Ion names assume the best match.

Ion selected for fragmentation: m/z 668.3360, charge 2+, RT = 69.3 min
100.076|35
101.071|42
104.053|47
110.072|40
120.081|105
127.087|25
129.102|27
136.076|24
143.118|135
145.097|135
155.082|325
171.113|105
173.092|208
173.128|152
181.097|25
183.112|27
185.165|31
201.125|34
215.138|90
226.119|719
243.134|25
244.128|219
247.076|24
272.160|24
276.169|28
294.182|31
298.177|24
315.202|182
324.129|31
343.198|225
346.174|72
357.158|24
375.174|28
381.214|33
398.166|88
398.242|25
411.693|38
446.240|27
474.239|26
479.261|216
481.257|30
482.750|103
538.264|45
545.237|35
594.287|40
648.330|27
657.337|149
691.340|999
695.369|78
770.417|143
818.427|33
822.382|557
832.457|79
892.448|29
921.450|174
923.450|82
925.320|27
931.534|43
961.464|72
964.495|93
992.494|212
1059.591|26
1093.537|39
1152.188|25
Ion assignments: 294.182 is y2 +FK; 479.261 is y4 +GQ; 594.287 is y5 +D; 691.340 is y6 +P; 346.174 is y6^2; 822.382 is y7 +M; 411.693 is y7^2; 921.450 is y8 +V; 992.494 is y9 +A; 1093.537 is y10 +T; 129.102 is y1-H2O; 276.169 is y2-H2O; 538.264 is y10-H2O^2; 226.119 is b2-NH3; 143.118 is int. AV-CO; 145.097 is int. AT-CO; 155.082 is int. AT-H2O; 171.113 is int. AV; 173.092 is int. AT; 244.128 is int. ATA; 272.160 is int. TAV; 343.198 is int. ATAV; 398.166 is int. PDGQ; 545.237 is int. PDGQF; 101.071 is imm(Q); 104.053 is imm(M); 120.081 is imm(F)
Hits:
1. [+43.0058]-KATAVMPDGQFK (confidence 90%)
Modifications: carbamylation on the N-terminus; Precursor error: -5.9 ppm; Intensity explained: 71%; Bond coverage: 8 of 11; From protein: Peroxiredoxin-1 (PRDX1, Q06830); Organism: Homo sapiens; Precursor neutral mass: 1334.657 Da

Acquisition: Sample: Homo sapiens. Sample conditions: material: cultured cells; method: SILAC triplex (light, medium, heavy), Q Exactive HCD DDA; mixed cell types: embryonic stem cells, embryonic stem cell-derived MSC, bone marrow-derived MSC; extract: cytosolic protein fraction; fraction: 5. Peptide fragmentation: HCD.